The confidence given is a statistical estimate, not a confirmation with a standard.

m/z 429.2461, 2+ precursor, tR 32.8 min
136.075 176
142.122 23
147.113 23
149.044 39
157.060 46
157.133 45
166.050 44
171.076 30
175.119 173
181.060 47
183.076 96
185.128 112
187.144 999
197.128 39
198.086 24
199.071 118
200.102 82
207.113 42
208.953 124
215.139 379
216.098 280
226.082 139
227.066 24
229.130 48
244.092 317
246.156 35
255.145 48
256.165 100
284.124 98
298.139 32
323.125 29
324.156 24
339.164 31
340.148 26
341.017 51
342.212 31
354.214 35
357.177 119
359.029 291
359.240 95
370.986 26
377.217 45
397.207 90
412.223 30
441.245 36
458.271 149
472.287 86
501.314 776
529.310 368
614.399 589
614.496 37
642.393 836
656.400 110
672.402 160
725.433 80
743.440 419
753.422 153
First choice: NELAALAR (confidence 0.99)
PTMs: none
Theoretical neutral mass: 856.4767 Da
Matched intensity: 39%
Cleavages seen: 6 of 7
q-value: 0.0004
Protein match: Podocan (PODN, A0A8C0MCL0)
Location: 513-520
Organism: Canis lupus
Residues the ladder does not order: none
Annotation: y1 = 175.119; a2 = 216.098; b2-H2O = 226.082; b2-NH3 = 227.066; y2-NH3 = 229.130; b2 = 244.092; y2 = 246.156; int LAA = 256.165; b3-H2O = 339.164; b3-NH3 = 340.148; y3-NH3 = 342.212; b3 = 357.177; y3 = 359.240; y5 = 501.314; y6 = 614.399; y7-H2O = 725.433; y7 = 743.440

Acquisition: Sample source (organism): Canis lupus familiaris. Sample details: strain: MDCK; material: small extracellular vesicles (100,000 g pellet) from conditioned medium; medium: culture medium without fetal bovine serum. For digestion, trypsin was used. Note that the instrument was Q Exactive.